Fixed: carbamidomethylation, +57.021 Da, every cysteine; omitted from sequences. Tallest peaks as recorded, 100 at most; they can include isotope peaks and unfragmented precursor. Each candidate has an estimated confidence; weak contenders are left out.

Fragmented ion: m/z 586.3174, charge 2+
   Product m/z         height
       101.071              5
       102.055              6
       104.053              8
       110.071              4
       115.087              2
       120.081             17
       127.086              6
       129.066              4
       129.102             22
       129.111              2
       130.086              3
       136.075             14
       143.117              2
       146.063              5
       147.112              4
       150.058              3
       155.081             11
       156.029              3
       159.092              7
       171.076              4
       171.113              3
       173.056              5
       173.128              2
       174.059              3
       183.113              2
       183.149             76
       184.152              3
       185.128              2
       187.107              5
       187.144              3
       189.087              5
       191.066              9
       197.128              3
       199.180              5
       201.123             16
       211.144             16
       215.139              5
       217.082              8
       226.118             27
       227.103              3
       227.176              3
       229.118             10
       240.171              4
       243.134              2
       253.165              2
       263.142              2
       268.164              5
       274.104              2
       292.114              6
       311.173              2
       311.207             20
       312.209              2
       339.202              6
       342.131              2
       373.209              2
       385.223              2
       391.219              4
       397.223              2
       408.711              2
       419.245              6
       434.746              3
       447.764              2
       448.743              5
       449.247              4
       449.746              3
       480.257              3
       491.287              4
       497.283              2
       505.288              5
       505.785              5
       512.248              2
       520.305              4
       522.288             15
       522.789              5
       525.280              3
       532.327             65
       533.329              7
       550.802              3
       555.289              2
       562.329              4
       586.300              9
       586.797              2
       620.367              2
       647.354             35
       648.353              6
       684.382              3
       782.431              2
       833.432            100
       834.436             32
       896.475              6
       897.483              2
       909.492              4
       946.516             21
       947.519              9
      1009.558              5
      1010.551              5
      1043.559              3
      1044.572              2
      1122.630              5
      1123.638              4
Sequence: AGPIWDLRLM
P(correct): 0.99
Modifications: none
Formula: C54H86N14O13S
Precursor mass error: -1.5 ppm
Share of listed intensity explained: 67%
Neutral mass: 1170.620 Da
Fragment matches: 150.058 y1, 263.142 y2, 419.245 y3, 532.327 y4, 647.354 y5, 833.432 y6, 946.516 y7, 1043.559 y8, 522.288 y8 2+, 550.802 y9 2+, 129.066 b2, 226.118 b3, 339.202 b4, 525.280 b5, 909.492 b8, 408.711 y6-NH3 2+, 101.071 a2, 311.207 a4, 497.283 a5, 127.086 internal GP-CO, 155.081 internal GP, 183.149 internal PI-CO, 201.123 internal DL-CO, 211.144 internal PI, 229.118 internal DL, 268.164 internal GPI, 397.223 internal PIW, 512.248 internal PIWD, 104.053 imm. M, 159.092 imm. W, 184.152 internal PI-CO M+1, 312.209 a4 M+1, 522.789 y8 2+ M+1, 533.329 y4 M+1, 648.353 y5 M+1, 834.436 y6 M+1, 947.519 y7 M+1, 1044.572 y8 M+1

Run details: The sample comes from Homo sapiens. Sample conditions: material: brain; extract: sarkosyl-insoluble fraction; method: label-free LC-MS/MS, Q Exactive Plus. Peptides were produced with trypsin as the protease. Fragmentation = HCD.